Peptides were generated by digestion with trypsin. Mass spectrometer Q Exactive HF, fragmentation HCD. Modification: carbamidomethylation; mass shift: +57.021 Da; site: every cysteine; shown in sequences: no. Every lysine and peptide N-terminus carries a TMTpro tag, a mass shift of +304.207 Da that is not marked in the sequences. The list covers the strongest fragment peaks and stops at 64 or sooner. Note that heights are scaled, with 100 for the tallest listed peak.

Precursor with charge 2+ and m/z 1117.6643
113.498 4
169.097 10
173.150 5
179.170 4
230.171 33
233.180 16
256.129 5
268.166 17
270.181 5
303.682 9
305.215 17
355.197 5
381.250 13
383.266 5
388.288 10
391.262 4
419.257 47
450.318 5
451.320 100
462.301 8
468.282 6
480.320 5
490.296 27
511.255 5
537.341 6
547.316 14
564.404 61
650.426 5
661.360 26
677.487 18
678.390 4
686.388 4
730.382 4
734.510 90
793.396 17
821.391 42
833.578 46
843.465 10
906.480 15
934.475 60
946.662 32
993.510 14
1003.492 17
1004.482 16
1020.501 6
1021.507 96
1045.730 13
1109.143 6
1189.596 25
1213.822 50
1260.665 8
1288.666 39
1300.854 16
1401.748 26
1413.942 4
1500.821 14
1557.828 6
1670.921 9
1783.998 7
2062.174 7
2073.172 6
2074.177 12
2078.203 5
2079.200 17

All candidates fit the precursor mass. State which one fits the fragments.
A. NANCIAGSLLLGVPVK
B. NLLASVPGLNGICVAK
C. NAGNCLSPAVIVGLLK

Best fit: C
Number of matched b and y ions: 4 for A, 3 for B and 24 for C.

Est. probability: 99%
Marked peaks:
internal-PA	169.097
internal-SPA	256.129
internal-PAV	268.166
internal-IVG	270.181
intact tag	305.215
internal-SPAV	355.197
internal-PAVI	381.250
internal-AVIV	383.266
a1	391.262
b1	419.257
y1	451.320
a2	462.301
internal-PAVIV	480.320
b2	490.296
internal-PAVIVG	537.341
b3	547.316
y2	564.404
b4	661.360
y3	677.487
y4	734.510
a5	793.396
b5	821.391
y5	833.578
a6	906.480
b6	934.475
y6	946.662
a7	993.510
b7-H2O	1003.492
b7-NH3	1004.482
b7	1021.507
y7	1045.730
p-NH3²⁺	1109.143
b9	1189.596
y9	1213.822
a10	1260.665
b10	1288.666
y10	1300.854
b11	1401.748
y11	1413.942
b12	1500.821
b13	1557.828
b14	1670.921
b15	1783.998